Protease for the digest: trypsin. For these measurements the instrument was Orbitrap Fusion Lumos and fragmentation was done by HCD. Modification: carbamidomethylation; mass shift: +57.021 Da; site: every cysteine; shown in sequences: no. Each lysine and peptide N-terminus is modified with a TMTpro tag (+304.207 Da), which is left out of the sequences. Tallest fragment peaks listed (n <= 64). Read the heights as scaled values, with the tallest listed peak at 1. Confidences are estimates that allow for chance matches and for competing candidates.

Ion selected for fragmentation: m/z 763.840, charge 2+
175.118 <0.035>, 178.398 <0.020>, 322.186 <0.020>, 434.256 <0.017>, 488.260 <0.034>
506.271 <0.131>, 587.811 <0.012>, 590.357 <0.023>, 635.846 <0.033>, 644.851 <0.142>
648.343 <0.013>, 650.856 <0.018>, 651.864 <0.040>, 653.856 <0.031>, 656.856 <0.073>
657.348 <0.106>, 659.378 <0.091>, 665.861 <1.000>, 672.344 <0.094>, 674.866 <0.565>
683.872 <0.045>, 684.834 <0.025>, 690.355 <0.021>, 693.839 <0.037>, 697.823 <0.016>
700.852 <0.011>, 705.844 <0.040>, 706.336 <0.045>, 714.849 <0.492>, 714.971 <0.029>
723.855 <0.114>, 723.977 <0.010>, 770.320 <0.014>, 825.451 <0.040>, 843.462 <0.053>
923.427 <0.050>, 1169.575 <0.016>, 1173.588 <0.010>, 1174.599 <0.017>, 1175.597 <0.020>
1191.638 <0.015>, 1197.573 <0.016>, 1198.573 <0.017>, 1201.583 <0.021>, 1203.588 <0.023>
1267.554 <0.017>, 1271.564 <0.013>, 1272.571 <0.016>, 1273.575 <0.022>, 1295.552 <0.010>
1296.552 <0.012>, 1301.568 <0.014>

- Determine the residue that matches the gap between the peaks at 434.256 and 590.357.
  Here the gap is 156.101, a match for arginine (R) with its residue mass of 156.101.

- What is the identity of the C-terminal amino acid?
  Arginine, R.

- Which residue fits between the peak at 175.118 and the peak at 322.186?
  Gap of 147.068 observed, consistent with residue mass 147.068 for phenylalanine (F).

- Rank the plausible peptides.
  #1 ERS(+79.97)PS(+79.97)PSFR 0.95

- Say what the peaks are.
  175.12 -> y(1), 322.19 -> y(2), 434.26 -> b(1), 488.26 -> y(4)-18, 506.27 -> y(4), 590.36 -> b(2), 659.38 -> b(3)-98, 672.34 -> y(6)-98, 714.85 -> prec-98^2, 770.32 -> y(6), 923.43 -> b(5)-98

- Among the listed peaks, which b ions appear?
  b1 and b2.

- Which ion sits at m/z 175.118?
  At m/z 175.118: y(1), corresponding to the last residue (R), charge 1+.

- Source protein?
  Choline-phosphate cytidylyltransferase A (PCYT1A, P49585), residues 327 to 335.

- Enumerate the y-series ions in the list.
  y1, y2, y4 and y6.